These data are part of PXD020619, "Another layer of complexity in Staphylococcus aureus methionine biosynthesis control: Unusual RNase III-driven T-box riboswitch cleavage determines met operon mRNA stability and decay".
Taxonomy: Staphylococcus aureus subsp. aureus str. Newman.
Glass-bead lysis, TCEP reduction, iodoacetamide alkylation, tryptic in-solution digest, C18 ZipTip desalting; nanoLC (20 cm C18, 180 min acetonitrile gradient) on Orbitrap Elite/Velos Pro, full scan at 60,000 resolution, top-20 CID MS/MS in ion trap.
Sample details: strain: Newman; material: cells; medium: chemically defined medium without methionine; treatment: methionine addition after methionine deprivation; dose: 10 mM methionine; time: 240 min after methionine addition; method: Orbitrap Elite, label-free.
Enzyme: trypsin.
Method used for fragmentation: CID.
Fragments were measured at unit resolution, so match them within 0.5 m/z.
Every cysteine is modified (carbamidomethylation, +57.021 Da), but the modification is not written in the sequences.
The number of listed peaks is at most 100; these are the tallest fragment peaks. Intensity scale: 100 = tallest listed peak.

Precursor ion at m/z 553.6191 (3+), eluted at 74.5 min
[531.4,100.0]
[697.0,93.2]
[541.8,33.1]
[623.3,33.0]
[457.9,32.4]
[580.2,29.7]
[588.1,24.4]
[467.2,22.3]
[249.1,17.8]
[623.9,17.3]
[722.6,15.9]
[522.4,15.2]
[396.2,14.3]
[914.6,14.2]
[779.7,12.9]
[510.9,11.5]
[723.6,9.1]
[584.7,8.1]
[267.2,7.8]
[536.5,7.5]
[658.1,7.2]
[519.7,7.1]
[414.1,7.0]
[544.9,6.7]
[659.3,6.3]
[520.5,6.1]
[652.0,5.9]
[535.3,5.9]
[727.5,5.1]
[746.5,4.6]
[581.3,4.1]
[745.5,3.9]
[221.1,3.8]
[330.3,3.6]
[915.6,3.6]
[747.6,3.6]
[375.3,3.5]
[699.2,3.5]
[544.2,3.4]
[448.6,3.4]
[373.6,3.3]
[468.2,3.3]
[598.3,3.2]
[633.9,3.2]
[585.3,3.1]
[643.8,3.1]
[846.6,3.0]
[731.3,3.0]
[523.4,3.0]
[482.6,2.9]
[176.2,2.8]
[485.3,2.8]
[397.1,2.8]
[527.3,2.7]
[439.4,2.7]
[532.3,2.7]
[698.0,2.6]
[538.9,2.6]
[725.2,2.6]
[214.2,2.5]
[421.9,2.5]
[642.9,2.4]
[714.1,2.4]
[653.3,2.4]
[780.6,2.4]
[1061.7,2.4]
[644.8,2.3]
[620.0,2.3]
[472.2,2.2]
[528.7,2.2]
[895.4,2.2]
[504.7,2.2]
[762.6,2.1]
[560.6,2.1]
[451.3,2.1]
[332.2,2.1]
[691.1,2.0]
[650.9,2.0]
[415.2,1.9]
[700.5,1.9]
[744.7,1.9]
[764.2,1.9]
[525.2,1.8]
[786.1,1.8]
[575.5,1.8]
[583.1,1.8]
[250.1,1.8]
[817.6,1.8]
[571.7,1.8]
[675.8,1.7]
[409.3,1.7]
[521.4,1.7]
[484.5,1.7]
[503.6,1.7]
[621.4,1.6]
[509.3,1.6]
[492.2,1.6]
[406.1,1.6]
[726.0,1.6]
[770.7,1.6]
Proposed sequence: EHFAIFPASHFVTR, probability 99%
PTMs: none; Formula: C79H111N21O19; Theoretical neutral mass: 1657.8365 Da; Intensity explained: 62%; Cleavages seen: 9 of 13; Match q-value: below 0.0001; Protein match: UvrABC system protein B (uvrB, P67424); Location: 243-256; Neutral mass: 1657.835 Da
Fragment matches:
531.4	y9++
697.0	y12++
623.3	y11++
457.9	y8++
580.2	b5-H2O
588.1	y10++
467.2	b4-H2O
249.1	b2-H2O
522.4	y4
396.2	b3-H2O
914.6	y8
510.9	y13+++
267.2	b2
414.1	b3
746.5	y6
581.3	b5-H2O M+1
745.5	b6
915.6	y8 M+1
375.3	y3
468.2	b4-H2O M+1
598.3	b5
523.4	y4 M+1
485.3	b4
397.1	b3-H2O M+1
642.9	b11++
1061.7	y9
415.2	b3 M+1